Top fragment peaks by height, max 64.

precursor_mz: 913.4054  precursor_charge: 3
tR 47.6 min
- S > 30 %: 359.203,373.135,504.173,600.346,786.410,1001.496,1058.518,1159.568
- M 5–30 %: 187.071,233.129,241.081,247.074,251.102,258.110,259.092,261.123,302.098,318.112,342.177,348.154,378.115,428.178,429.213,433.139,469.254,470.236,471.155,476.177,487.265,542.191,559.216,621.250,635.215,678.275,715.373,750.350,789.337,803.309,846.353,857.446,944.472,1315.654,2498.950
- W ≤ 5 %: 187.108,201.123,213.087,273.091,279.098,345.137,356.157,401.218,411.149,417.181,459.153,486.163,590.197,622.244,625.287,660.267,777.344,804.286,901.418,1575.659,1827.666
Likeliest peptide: MDADAMPAPYSSADGVTGGSAADIQPSR
Confidence: confident
Bonds covered: 17 of 27; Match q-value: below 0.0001; From protein: Uncharacterized protein (LMXM_15_0260, E9AQ27); Protein's organism: Leishmania mexicana
Interpreted peaks: 187.07 (internal-DA) | 201.12 (internal-VT) | 233.13 (internal-PY-28) | 247.07 (b2) | 251.10 (internal-YS) | 258.11 (internal-ADA) | 261.12 (internal-PY) | 302.10 (internal-DAD) | 318.11 (b3) | 342.18 (y3-17) | 345.14 (internal-SAAD) | 348.15 (internal-PYS) | 359.20 (y3) | 373.14 (internal-DADA) | 429.21 (internal-PAPY) | 433.14 (b4) | 469.25 (y4-18) | 470.24 (y4-17) | 476.18 (a5) | 486.16 (b5-18) | 487.27 (y4) | 504.17 (b5) | 600.35 (y5) | 621.25 (internal-PYSSAD) | 635.22 (b6) | 715.37 (y6) | 786.41 (y7) | 803.31 (b8) | 857.45 (y8) | 944.47 (y9) | 1001.50 (y10) | 1058.52 (y11) | 1159.57 (y12) | 1315.65 (y14)

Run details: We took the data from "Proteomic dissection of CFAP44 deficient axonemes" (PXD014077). The sample was sourced from Leishmania mexicana MHOM/GT/2001/U1103. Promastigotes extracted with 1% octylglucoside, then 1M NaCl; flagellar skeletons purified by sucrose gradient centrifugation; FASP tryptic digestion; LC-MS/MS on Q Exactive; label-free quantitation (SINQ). Conditions of this sample: strain: MHOM/GT/2001/U1103 Cas9 T7; material: flagellar skeletons (axonemes) of promastigotes; genotype: parental (Cas9 T7); extract: detergent- and salt-insoluble flagellar skeleton fraction. Digest: trypsin. Spectra were acquired by HCD fragmentation; the instrument was Q Exactive.